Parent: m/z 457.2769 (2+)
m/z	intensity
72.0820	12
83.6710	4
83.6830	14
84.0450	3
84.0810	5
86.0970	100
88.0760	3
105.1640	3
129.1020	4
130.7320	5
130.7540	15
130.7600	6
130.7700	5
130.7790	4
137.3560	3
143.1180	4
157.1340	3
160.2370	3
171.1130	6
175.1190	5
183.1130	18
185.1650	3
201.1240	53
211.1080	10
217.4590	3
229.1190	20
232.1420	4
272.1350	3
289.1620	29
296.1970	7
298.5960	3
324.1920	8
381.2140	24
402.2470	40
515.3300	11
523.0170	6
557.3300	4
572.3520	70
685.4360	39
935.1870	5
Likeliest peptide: EVIGLLGGR
Match confidence: 99%
Elemental formula: C40H72N12O12; Calculated monoisotopic mass: 912.5393 Da; Mass error: -0.0 ppm; Explained intensity: 78%; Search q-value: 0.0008; Order not fixed by the main ion series: E1-V2
Peak labels:
72.0820	12	Imm-V
83.6710	4	?
83.6830	14	?
84.0450	3	Imm-E-H2O
84.0810	5	?
86.0970	100	Imm-L/I
88.0760	3	?
105.1640	3	?
129.1020	4	?
130.7320	5	?
130.7540	15	?
130.7600	6	?
130.7700	5	?
130.7790	4	?
137.3560	3	?
143.1180	4	internal IG-CO
157.1340	3	?
160.2370	3	?
171.1130	6	internal IG
175.1190	5	y_1
183.1130	18	?
185.1650	3	?
201.1240	53	a_2
211.1080	10	b_2-H2O
217.4590	3	?
229.1190	20	b_2
232.1420	4	y_2
272.1350	3	y_3-NH3
289.1620	29	y_3
296.1970	7	?
298.5960	3	?
324.1920	8	b_3-H2O
381.2140	24	b_4-H2O
402.2470	40	y_4
515.3300	11	y_5
523.0170	6	?
557.3300	4	?
572.3520	70	y_6
685.4360	39	y_7
935.1870	5	?

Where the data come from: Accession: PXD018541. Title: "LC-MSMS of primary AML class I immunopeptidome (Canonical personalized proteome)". Taxon: Homo sapiens. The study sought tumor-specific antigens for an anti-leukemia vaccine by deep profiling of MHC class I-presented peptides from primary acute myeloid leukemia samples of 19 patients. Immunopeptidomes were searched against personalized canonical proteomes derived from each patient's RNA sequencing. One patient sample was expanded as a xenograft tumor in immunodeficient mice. Recorded for this sample: material: leukemic blasts; clinical group: acute myeloid leukemia; extract: MHC class I peptides. Data were acquired on peptides that had not been treated with a protease. Instrument | Q Exactive HF.